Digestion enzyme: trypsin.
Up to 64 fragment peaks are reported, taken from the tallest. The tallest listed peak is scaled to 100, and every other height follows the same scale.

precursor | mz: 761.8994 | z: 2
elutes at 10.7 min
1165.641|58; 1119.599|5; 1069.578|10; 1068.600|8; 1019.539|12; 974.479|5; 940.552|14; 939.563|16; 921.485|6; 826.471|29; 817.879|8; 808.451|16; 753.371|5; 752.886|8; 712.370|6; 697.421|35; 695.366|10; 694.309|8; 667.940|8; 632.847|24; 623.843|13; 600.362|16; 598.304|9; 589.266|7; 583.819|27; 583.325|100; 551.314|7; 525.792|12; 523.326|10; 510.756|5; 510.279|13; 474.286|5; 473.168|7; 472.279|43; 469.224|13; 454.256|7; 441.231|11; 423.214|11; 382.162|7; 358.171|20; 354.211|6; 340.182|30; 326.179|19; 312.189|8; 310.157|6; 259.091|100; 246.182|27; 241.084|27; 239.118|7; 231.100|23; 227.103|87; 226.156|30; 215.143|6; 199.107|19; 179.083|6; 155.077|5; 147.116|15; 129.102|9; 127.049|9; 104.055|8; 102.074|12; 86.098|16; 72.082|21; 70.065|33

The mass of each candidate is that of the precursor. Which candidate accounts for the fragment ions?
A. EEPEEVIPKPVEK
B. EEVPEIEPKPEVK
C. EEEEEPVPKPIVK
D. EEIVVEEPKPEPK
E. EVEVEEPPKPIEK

B

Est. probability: 99%
Matched peaks:
- Imm-P, 70.065
- Imm-V, 72.082
- Imm-L/I, 86.098
- y1-H2O, 129.102
- y1, 147.116
- PE-CO internal, 199.107
- PK internal, 226.156
- PE internal, 227.103
- a2, 231.100
- b2-H2O, 241.084
- y2, 246.182
- b2, 259.091
- PEI internal, 340.182
- b3, 358.171
- y4-H2O, 454.256
- PEIE internal, 469.224
- y4, 472.279
- y9-H2O++, 525.792
- PKPEV internal, 551.314
- y10++, 583.325
- y10++ M+1, 583.819
- y5, 600.362
- y11-H2O++, 623.843
- y11++, 632.847
- y6, 697.421
- p-H2O++, 752.886
- p-NH3++, 753.371
- y7-H2O, 808.451
- y7, 826.471
- y8, 939.563
- y8 M+1, 940.552
- y9, 1068.600
- y10, 1165.641